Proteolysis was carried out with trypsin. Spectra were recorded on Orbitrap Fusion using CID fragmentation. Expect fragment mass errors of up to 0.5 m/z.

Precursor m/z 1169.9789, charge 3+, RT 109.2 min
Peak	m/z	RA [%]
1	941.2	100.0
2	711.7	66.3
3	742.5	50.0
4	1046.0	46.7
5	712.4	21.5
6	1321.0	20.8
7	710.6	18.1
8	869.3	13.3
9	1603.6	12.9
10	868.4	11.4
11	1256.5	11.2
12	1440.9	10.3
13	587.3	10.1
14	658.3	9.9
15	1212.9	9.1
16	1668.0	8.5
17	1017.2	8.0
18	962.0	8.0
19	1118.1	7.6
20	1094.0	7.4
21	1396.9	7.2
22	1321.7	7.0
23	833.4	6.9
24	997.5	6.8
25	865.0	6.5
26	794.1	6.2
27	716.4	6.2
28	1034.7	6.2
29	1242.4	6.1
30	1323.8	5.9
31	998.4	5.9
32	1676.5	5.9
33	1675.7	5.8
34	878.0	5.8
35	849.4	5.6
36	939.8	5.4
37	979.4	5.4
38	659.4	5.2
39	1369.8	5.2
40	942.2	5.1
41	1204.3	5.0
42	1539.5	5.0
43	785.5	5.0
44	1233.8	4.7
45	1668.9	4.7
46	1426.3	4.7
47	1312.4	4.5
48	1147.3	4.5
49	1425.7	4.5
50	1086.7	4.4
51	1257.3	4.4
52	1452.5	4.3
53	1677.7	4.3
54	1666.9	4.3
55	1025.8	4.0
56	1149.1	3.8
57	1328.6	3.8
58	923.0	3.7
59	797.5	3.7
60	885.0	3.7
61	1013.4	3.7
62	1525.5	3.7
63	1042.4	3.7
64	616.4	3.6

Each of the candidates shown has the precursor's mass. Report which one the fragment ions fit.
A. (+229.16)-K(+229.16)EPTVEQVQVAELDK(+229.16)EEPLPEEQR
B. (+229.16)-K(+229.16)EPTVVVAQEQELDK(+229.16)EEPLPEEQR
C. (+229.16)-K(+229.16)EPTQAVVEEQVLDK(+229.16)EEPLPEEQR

(C)
In terms of matched b and y ions, the counts are 15 for A, 16 for B and 21 for C.

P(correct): 99%
Fragment assignments: y5 (658.3), y7 (868.4), y8 (997.5), y10²⁺ (742.5), y15²⁺ (1034.7), y19²⁺ (1233.8), y22²⁺ (1396.9), b1 (587.3), b2 (716.4), b7 (1212.9), b9 (1440.9), b14²⁺ (1013.4), b16²⁺ (1256.5), b17²⁺ (1321.0), b22²⁺ (1603.6), y8-H2O (979.4), y5 isotope (659.4)